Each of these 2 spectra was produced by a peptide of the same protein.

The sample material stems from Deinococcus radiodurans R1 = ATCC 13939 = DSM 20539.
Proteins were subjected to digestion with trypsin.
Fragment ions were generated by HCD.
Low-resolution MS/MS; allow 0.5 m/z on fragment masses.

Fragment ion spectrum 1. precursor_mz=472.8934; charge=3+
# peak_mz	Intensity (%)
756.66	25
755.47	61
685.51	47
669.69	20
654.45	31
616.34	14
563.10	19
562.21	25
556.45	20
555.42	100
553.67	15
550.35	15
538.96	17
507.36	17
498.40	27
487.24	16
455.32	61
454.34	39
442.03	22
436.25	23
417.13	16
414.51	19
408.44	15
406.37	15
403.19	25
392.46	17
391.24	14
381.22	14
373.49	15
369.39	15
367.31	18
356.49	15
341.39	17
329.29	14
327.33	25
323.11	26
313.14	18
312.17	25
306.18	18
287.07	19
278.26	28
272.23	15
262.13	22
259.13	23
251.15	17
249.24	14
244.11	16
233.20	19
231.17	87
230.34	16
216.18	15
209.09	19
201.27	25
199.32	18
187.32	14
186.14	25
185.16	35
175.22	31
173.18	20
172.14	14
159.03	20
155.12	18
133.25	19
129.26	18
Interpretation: EFDNGVTVGWHR (0.99)
Matched peaks:
  175.22 y1
  249.24 a2
  312.17 y2
  498.40 y3
  555.42 y4
  556.45 y4 13C
  654.45 y5
  755.47 y6
  756.66 y6 13C

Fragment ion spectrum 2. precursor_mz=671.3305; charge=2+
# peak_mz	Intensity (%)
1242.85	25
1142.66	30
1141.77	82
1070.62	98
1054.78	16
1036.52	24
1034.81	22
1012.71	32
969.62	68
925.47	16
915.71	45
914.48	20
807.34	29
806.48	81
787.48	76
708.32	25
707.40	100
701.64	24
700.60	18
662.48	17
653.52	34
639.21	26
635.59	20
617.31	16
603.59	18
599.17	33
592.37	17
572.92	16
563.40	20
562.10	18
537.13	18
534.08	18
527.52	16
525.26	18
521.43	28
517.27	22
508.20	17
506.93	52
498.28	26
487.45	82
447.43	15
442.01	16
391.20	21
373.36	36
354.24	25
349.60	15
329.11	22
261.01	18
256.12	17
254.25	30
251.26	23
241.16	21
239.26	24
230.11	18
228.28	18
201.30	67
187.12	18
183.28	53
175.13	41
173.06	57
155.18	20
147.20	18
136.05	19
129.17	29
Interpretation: VTATYVDADGTTK (0.99)
Matched peaks:
  129.17 y1-H2O
  147.20 y1
  183.28 b2-H2O
  201.30 b2
  254.25 b3-H2O
  354.24 y7²⁺
  373.36 b4
  521.43 y5
  592.37 y6
  635.59 b6
  662.48 p-H2O²⁺
  707.40 y7
  708.32 y7 13C
  806.48 y8
  807.34 y8 13C
  969.62 y9
  1070.62 y10
  1141.77 y11
  1142.66 y11 13C
  1242.85 y12

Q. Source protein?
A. Flavin monoamine oxidase-related protein (DR_A0274, Q9RYN6).

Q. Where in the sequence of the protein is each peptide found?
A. VTATYVDADGTTK (311-323), EFDNGVTVGWHR (449-460).

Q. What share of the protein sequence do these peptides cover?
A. That is 25 of 526 residues, so 5%.